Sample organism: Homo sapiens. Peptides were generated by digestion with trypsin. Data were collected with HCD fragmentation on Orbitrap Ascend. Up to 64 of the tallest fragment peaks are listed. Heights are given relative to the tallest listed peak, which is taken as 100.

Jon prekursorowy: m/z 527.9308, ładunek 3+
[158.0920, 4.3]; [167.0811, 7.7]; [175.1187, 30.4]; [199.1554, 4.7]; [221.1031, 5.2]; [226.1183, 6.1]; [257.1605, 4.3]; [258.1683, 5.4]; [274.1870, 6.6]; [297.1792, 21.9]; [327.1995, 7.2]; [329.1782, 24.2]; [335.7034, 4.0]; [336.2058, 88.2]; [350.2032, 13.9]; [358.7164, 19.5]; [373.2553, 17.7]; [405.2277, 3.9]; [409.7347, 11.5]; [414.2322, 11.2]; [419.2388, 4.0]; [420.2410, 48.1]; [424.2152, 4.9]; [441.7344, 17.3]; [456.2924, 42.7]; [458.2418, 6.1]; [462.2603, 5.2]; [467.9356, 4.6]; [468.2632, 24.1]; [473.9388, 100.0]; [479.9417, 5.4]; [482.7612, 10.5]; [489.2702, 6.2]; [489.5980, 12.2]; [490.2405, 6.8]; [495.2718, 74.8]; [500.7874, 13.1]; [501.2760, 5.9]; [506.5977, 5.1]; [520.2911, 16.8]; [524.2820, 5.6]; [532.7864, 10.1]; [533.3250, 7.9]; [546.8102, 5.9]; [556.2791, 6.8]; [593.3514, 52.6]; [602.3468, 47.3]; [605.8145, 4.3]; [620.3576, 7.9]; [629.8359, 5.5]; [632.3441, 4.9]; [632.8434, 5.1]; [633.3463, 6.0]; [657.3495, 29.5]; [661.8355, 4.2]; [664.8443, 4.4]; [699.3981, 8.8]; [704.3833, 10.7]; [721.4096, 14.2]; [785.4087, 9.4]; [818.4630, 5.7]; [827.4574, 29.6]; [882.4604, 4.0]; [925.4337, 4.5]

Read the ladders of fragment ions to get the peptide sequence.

The precursor sits at m/z 527.9308 with charge 3+, so the neutral mass is 1580.771 Da.

y ions in order from the C-terminus, measured from water plus a proton (19.018):
y1 175.1187: +156.1009 = R
y2 274.1870: +99.0683 = V
y3 373.2553: +99.0683 = V
y4 520.2911: +147.0358 = M(+15.99)
y5 657.3495: +137.0584 = H
y6 785.4087: +128.0592 = Q
y7 882.4604: +97.0517 = P
Difference between MH+ and the last y ion: 699.32 = a gap, not read here

Take a proton (1.007) as the start and read the b series from the N-terminus:
b1 420.2410: +419.2337 = D with the terminal +304.21
b2 533.3250: +113.0840 = L/I
b? 925.4337: +392.1087 = a gap, not read here

The complement of y 882.4604 lies 167.00 from b 533.3250: S(+79.97)

Match: [TMTpro]-DLS[Phospho]PQHM[Oxidation]VVR, calculated mass 1580.771 Da. The mass differences alone cannot distinguish L from I.

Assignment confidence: very strong
Fragment assignments: precursor-H3PO4+++ = 495.2718 | y5-CH4SO = 593.3514 | b1 = 420.2410 | b3-H3PO4 = 602.3468 | y4-CH4SO = 456.2924 | y1 = 175.1187 | b5-H3PO4 = 827.4574 | y5 = 657.3495 | y5++ = 329.1782 | y5-CH4SO++ = 297.1792 | y3 = 373.2553 | y7++ = 441.7344 | y4 = 520.2911 | y6-CH4SO = 721.4096 | y7-CH4SO++ = 409.7347 | b6-H3PO4++ = 482.7612 | y9-H3PO4++ = 532.7864 | y6 = 785.4087 | b4-H3PO4 = 699.3981 | b2 = 533.3250 | b7-H3PO4++ = 556.2791 | y2 = 274.1870 | int PQ = 226.1183 | y7-CH4SO = 818.4630 | precursor-CH4SO+++ = 506.5977 | b5 = 925.4337 | y2-NH3 = 257.1605 | b8-H3PO4++ = 605.8145 | y1-NH3 = 158.0920 | y7 = 882.4604